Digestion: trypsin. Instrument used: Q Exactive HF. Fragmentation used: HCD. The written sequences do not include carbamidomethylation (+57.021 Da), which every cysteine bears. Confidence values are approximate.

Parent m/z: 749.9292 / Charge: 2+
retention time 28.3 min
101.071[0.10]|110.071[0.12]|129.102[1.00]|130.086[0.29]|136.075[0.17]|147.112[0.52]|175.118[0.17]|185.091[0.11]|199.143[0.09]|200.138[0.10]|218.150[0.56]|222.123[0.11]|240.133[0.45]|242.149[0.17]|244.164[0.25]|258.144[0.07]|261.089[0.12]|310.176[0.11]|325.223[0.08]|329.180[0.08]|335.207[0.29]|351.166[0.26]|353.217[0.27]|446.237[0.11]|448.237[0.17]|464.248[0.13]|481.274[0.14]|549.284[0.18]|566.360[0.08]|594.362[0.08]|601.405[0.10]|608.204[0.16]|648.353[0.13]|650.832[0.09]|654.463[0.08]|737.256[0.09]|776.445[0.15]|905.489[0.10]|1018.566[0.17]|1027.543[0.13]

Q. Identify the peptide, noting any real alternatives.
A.
1. [Gln->pyro-Glu]-QKLQLEKVTTEAK (confidence 0.99)

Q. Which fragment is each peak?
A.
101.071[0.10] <immonium Q>|110.071[0.12] <unassigned>|129.102[1.00] <y1-H2O>|130.086[0.29] <y1-NH3>|136.075[0.17] <unassigned>|147.112[0.52] <y1>|175.118[0.17] <unassigned>|185.091[0.11] <unassigned>|199.143[0.09] <unassigned>|200.138[0.10] <y2-H2O>|218.150[0.56] <y2>|222.123[0.11] <b2-H2O>|240.133[0.45] <b2>|242.149[0.17] <int LQ>|244.164[0.25] <unassigned>|258.144[0.07] <int EK>|261.089[0.12] <unassigned>|310.176[0.11] <unassigned>|325.223[0.08] <a3>|329.180[0.08] <y3-H2O>|335.207[0.29] <b3-H2O>|351.166[0.26] <unassigned>|353.217[0.27] <b3>|446.237[0.11] <unassigned>|448.237[0.17] <y4>|464.248[0.13] <b4-NH3>|481.274[0.14] <b4>|549.284[0.18] <y5>|566.360[0.08] <a5>|594.362[0.08] <b5>|601.405[0.10] <unassigned>|608.204[0.16] <unassigned>|648.353[0.13] <y6>|650.832[0.09] <unassigned>|654.463[0.08] <unassigned>|737.256[0.09] <unassigned>|776.445[0.15] <y7>|905.489[0.10] <y8>|1018.566[0.17] <y9>|1027.543[0.13] <unassigned>